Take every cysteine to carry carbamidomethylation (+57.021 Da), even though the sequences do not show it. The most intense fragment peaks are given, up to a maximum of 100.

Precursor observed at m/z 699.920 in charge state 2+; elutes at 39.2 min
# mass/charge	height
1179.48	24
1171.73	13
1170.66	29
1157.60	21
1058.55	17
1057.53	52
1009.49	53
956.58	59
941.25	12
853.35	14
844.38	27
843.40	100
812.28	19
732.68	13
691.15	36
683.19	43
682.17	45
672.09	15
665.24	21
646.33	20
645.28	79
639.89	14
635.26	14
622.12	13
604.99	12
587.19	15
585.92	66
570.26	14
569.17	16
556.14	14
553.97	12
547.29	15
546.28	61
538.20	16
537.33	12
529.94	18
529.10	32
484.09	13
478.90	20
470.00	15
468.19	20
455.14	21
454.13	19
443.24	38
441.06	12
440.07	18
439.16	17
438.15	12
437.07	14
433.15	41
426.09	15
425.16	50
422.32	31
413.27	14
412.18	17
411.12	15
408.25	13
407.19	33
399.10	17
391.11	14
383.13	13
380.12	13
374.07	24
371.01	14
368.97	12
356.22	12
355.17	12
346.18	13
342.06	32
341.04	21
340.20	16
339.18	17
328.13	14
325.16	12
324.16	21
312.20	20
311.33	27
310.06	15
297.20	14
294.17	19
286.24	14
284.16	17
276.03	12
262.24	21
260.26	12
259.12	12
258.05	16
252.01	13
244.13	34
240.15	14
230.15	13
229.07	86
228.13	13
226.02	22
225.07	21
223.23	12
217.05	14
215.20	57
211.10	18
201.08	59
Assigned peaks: [(433.15, "y5"), (546.28, "y6"), (645.28, "y7"), (843.40, "y8"), (422.32, "y8^2+"), (956.58, "y9"), (478.90, "y9^2+"), (1057.53, "y10"), (1170.66, "y11"), (585.92, "y11^2+"), (229.07, "b2"), (342.06, "b3"), (443.24, "b4"), (556.14, "b5"), (211.10, "b2-H2O"), (324.16, "b3-H2O"), (425.16, "b4-H2O"), (538.20, "b5-H2O"), (201.08, "a2"), (691.15, "prec-H2O^2+"), (426.09, "b4-H2O 13C"), (547.29, "y6 13C"), (646.33, "y7 13C"), (844.38, "y8 13C"), (1058.55, "y10 13C"), (1171.73, "y11 13C")]
Candidate: EVLTIK(but)VLGGSGR [55%]
Neutral mass: 1397.825 Da

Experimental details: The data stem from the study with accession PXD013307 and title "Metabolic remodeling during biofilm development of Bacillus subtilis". The analysed material came from Bacillus subtilis subsp. subtilis NCIB 3610 = ATCC 6051 = DSM 10. Recorded for this sample: strain: NCIB 3610; material: pellicle biofilm cells; time: 28 h. The digest was prepared with trypsin. The data were collected using HCD fragmentation. Fragment tolerance: 0.5 m/z.